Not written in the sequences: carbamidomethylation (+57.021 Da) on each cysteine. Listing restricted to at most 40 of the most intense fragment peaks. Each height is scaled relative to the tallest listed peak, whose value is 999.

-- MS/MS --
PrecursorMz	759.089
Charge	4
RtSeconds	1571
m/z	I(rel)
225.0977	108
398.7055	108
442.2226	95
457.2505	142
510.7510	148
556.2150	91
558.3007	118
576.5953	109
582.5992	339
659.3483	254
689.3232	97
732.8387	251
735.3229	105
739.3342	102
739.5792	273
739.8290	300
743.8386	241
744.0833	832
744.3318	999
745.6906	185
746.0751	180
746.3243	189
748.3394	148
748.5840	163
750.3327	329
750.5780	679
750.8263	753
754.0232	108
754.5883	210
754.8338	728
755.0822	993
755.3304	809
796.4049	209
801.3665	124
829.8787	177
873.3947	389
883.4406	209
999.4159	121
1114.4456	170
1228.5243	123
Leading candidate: QGSYHEQSVDR(+0.98)SGHSGYHHSHTTPQGR
Reliability: 0.40
Precursor neutral mass: 3032.327 Da
Fragment annotation: {"755.0822": "precursor-NH3^4+ M+1", "755.3304": "precursor-NH3^4+ M+2", "754.8338": "precursor-NH3^4+", "873.3947": "y16^2+", "582.5992": "y16^3+", "659.3483": "y6", "732.8387": "y13^2+", "754.5883": "precursor-H2O^4+", "883.4406": "y8", "796.4049": "y7", "829.8787": "y15^2+", "1114.4456": "b10-NH3", "510.7510": "y9^2+", "457.2505": "y4", "801.3665": "y14^2+", "999.4159": "b9-NH3", "558.3007": "y5", "398.7055": "y7^2+", "689.3232": "y12^2+", "442.2226": "y8^2+", "556.2150": "b5-NH3"}

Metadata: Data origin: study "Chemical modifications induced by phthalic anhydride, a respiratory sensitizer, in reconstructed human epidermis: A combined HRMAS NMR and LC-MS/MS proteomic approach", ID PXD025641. The sample derives from Homo sapiens. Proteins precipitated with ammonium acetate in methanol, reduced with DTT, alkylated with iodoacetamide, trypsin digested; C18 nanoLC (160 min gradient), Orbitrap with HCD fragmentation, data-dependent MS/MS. The sample: material: reconstructed human epidermis. Protease used: trypsin. The data come from Q Exactive HF.